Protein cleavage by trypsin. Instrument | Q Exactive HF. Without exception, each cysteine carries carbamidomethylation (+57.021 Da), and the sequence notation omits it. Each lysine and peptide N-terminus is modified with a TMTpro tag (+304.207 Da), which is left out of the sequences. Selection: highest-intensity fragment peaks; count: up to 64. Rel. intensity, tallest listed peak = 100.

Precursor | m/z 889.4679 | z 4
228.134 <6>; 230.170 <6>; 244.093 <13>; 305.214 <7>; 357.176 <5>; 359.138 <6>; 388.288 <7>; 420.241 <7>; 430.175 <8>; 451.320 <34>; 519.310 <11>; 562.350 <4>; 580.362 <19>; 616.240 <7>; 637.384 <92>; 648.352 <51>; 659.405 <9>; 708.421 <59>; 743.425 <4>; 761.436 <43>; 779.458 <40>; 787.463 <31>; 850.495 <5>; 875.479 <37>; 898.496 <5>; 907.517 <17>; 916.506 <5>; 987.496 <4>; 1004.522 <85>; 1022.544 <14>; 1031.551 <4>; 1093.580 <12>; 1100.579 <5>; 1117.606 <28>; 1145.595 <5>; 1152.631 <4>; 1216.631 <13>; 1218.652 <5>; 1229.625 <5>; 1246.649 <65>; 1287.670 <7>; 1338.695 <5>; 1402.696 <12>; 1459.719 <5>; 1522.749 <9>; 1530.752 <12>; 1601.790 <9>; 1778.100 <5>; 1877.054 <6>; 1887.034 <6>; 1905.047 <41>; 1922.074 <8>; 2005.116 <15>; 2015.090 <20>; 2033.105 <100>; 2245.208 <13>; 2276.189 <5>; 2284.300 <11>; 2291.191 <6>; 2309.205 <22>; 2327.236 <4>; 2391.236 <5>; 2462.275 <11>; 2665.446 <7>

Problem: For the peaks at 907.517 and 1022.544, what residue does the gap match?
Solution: The spacing of 115.027 matches aspartate (D), whose residue mass is 115.027.

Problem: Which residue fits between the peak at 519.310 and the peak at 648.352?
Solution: The step is 129.042; glutamate (E) has residue mass 129.043 and matches it.

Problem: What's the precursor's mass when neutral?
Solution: Result 3553.842 Da; calc: (m/z − 1.00728) × 4.

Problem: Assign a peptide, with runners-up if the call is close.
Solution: DVELNELEPEKQPM(ox)NAADGAAAGEK - 0.99

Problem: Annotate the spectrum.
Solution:
451.32	y1
580.36	y2
637.38	y3
708.42	y4
779.46	y5
850.50	y6
907.52	y7
1022.54	y8
1093.58	y9
1522.75	y13
2309.21	y17
420.24	b1
519.31	b2
648.35	b3
761.44	b4
875.48	b5
1004.52	b6
1117.61	b7
1246.65	b8
1905.05	b11
2033.11	b12
2391.24	b15
2462.28	b16
562.35	y2-H2O
2245.21	y17-CH4SO
2291.19	y17-H2O
743.43	b4-H2O
987.50	b6-NH3
1100.58	b7-NH3
1229.63	b8-NH3
1887.03	b11-H2O
2015.09	b12-H2O
2327.24	b15-CH4SO
1218.65	a8
1877.05	a11
2005.12	a12
228.13	internal LN
244.09	internal NE
357.18	internal ELN
359.14	internal PM(ox)N
430.18	internal PM(ox)NA
616.24	internal PM(ox)NAAD
659.41	internal PEK
787.46	internal PEKQ
1031.55	internal PEKQPM(ox)
305.21	intact tag

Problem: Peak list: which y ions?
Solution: y1, y2, y3, y4, y5, y6, y7, y8, y9, y13 and y17.